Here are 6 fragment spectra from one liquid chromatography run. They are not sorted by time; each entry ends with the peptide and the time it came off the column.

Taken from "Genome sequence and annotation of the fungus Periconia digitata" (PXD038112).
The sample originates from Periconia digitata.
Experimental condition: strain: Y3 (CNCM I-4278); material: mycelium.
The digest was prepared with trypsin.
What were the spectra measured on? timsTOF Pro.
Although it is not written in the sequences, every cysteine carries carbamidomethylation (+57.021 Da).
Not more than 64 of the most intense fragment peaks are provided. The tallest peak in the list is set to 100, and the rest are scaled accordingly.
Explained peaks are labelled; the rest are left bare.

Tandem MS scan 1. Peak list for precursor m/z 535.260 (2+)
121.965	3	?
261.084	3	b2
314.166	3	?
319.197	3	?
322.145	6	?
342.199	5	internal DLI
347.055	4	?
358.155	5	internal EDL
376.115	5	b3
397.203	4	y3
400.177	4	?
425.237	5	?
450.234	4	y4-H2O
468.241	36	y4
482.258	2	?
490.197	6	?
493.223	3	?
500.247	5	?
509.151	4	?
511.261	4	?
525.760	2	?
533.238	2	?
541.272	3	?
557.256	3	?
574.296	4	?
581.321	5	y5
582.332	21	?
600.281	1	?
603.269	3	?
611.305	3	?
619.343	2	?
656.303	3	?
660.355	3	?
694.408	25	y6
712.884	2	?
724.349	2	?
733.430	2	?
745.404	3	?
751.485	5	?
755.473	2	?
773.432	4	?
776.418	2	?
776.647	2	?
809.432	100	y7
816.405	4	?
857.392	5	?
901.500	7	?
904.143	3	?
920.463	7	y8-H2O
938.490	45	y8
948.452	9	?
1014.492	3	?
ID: MEDLIASYK (confidence 99%)
tR = 24.8 min

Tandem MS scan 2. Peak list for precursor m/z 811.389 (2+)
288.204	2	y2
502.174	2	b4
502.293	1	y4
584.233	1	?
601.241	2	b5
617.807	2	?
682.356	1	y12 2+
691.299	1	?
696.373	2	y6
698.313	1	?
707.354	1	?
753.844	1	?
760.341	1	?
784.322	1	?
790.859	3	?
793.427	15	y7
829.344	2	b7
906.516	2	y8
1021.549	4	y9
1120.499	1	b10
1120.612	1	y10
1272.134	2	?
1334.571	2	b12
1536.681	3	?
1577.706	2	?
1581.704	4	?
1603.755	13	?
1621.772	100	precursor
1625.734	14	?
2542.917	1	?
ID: EEENVDLPGHVDIR (confidence 99%)
tR = 23.8 min

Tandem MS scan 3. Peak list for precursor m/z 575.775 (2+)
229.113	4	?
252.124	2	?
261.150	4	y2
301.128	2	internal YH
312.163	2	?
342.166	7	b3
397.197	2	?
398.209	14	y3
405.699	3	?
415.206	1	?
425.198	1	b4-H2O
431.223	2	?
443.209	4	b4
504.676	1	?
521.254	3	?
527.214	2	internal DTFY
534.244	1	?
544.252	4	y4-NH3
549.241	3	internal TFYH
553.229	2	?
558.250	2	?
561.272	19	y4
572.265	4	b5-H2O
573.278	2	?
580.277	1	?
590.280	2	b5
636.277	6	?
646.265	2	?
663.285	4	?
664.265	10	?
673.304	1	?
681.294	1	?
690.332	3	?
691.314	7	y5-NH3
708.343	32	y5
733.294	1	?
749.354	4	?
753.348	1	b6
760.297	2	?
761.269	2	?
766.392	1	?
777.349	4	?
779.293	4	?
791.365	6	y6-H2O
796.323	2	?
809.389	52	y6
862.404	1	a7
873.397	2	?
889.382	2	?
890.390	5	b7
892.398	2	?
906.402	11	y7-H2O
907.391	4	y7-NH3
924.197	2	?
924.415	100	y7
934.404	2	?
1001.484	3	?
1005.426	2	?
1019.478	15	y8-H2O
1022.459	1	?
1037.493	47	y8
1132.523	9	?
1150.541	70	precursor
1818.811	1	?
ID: (+42.01)-ALDTFYHNK (confidence 99%)
tR = 26.8 min

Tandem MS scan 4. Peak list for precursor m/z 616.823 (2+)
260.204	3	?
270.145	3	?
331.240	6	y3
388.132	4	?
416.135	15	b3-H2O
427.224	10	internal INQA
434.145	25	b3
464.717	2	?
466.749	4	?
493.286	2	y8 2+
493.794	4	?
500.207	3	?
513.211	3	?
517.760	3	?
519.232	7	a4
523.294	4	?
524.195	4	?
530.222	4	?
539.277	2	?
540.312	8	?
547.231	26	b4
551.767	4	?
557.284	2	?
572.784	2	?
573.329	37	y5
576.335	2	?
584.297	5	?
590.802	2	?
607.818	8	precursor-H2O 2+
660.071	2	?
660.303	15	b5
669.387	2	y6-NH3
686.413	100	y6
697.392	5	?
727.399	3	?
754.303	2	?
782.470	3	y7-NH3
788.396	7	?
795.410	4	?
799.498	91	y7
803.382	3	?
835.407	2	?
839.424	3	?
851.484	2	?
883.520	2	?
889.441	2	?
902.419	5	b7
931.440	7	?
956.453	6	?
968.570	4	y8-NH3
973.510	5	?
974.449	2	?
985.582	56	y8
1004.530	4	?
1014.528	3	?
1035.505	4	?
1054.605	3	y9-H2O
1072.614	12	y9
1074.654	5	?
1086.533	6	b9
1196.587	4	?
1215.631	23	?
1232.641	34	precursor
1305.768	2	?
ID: CSWLINQALK (confidence 99%)
tR = 30.6 min

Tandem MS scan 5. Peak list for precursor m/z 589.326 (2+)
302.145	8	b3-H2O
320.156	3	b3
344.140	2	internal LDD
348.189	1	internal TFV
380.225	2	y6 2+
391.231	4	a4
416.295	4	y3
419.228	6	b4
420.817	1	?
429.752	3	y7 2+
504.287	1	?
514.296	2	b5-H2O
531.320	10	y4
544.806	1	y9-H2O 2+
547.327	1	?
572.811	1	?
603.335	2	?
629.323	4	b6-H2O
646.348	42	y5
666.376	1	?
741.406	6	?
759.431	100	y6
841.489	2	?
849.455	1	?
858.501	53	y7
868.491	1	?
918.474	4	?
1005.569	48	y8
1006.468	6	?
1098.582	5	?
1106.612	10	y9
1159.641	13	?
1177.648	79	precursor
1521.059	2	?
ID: ATFVLDDLKR (confidence 99%)
tR = 25.2 min

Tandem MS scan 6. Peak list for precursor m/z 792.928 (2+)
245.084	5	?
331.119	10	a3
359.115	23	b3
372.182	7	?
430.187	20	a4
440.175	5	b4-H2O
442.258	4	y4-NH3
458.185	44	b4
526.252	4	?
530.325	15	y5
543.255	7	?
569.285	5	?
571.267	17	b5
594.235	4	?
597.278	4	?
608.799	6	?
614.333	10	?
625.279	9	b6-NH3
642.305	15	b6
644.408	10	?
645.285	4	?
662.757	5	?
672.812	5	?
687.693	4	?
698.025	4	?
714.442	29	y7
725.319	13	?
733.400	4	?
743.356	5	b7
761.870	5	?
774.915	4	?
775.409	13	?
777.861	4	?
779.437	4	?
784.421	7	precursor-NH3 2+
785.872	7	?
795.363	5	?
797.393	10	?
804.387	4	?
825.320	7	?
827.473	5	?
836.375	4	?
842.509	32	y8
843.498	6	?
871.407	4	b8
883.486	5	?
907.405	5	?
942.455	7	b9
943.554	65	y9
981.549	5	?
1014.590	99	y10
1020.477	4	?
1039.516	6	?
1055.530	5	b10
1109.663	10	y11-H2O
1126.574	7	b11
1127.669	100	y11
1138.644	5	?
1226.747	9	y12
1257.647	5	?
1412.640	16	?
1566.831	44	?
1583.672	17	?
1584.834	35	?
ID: DENVLATQAIANVVK (confidence 99%)
tR = 34.4 min